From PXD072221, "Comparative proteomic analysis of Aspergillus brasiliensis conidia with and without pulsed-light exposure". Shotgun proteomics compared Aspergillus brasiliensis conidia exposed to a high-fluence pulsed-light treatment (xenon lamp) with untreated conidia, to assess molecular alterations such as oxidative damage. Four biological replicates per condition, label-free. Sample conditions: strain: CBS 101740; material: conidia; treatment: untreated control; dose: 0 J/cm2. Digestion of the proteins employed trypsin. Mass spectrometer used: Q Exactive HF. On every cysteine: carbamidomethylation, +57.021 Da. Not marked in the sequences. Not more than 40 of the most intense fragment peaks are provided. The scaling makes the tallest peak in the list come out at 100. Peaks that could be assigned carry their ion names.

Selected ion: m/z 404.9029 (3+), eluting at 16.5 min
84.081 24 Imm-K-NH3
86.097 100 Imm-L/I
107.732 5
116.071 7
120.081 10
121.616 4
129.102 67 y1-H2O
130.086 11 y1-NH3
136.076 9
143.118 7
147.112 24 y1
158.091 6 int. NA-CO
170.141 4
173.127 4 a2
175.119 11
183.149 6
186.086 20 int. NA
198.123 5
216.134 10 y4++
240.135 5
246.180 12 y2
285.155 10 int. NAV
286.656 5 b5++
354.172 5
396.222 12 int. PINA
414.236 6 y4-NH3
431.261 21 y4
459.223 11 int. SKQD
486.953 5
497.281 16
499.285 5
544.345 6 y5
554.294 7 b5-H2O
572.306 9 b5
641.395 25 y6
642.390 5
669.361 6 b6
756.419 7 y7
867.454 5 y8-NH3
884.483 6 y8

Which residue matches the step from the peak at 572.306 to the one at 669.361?
Measured gap 97.055 versus residue mass 97.053: a match to proline (P).

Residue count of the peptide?
A total of 11 residues.

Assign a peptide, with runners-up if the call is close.
  LSKQDPINAVK	99%

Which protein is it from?
Calnexin (ASPBRDRAFT_27695, A0A1L9USY7), residues 481 to 491.

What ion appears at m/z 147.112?
m/z: 147.112 | Ion: y1 | Description: the last residue (K), charge 1+

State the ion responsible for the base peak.
At m/z 86.097: Imm-L/I, corresponding to the immonium ion of leucine or isoleucine.

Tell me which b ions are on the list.
b5 and b6.